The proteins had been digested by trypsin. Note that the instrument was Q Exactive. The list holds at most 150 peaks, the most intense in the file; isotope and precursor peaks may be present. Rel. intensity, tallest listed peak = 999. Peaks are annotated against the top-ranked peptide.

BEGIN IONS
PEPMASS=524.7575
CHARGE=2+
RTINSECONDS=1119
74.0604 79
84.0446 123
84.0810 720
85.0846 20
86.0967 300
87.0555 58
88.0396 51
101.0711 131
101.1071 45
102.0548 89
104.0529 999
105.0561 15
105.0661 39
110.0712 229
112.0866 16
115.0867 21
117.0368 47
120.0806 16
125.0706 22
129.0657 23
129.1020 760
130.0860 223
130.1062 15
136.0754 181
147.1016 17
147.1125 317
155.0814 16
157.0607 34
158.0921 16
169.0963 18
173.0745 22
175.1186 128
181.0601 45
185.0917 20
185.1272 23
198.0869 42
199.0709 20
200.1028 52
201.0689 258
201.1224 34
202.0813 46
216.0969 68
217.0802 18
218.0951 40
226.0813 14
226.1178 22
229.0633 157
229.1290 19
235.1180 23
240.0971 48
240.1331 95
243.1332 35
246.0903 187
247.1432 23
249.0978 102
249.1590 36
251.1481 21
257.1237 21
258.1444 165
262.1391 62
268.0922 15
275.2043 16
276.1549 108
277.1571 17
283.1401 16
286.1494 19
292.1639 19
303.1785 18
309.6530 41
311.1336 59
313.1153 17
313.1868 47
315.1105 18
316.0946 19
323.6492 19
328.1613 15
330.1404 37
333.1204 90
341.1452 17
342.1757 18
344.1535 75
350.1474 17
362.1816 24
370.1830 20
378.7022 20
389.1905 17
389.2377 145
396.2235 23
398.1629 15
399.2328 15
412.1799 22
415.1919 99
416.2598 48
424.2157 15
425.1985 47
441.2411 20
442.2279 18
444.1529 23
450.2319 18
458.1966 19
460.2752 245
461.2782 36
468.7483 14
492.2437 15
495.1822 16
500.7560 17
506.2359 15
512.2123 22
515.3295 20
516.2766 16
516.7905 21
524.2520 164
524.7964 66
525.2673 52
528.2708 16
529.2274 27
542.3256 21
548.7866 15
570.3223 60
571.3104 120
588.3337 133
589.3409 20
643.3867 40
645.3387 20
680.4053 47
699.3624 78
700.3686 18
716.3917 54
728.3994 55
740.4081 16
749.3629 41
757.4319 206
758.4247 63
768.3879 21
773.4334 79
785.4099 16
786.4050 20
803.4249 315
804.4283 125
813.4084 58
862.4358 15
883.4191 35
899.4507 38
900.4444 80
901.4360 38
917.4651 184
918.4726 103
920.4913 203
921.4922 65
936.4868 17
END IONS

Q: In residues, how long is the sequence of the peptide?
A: Number of residues: 9.

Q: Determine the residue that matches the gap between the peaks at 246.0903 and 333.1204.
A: Peak-to-peak difference 87.0301; matches serine (S), residue mass 87.0320.

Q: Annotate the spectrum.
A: 147.1125: y1 +K | 276.1549: y2 +E | 389.2377: y3 +L | 460.2752: y4 +A | 588.3337: y5 +Q | 716.3917: y6 +Q | 803.4249: y7 +S | 917.4651: y8 +N | 246.0903: b2 +MN | 333.1204: b3 +S | 129.1020: y1-H2O | 130.0860: y1-NH3 | 258.1444: y2-H2O | 570.3223: y5-H2O | 571.3104: y5-NH3 | 699.3624: y6-NH3 | 785.4099: y7-H2O | 899.4507: y8-H2O | 900.4444: y8-NH3 | 450.2319: y8-H2O^2 | 229.0633: b2-NH3 | 315.1105: b3-H2O | 316.0946: b3-NH3 | 444.1529: b4-NH3 | 218.0951: a2 | 185.1272: AL internal | 198.0869: SQ-H2O internal | 200.1028: QA internal | 202.0813: NS internal | 216.0969: SQ internal | 229.1290: QQ-CO internal | 243.1332: LE internal | 257.1237: QQ internal | 313.1868: QAL internal | 328.1613: QQA internal | 330.1404: NSQ internal | 344.1535: SQQ internal | 415.1919: SQQA internal | 441.2411: QQAL internal | 442.2279: QALE internal | 458.1966: NSQQ internal | 84.0446: Imm-E-H2O | 84.0810: Imm-K-NH3 | 86.0967: Imm-L/I | 87.0555: Imm-N | 101.0711: Imm-Q | 101.1071: Imm-K | 102.0548: Imm-E | 104.0529: Imm-M | 85.0846: Imm-K-NH3 iso1 | 105.0561: Imm-M iso1 | 130.1062: y1-H2O iso1 | 277.1571: y2 iso1 | 461.2782: y4 iso1 | 589.3409: y5 iso1 | 700.3686: y6-NH3 iso1 | 804.4283: y7 iso1 | 918.4726: y8 iso1

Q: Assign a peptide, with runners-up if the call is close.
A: MNSQQALEK
Reliability: 99%

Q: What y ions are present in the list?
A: y1, y2, y3, y4, y5, y6, y7 and y8.

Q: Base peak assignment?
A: Identity of m/z 104.0529: Imm-M - the immonium ion of methionine.

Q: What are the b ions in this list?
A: b2 and b3.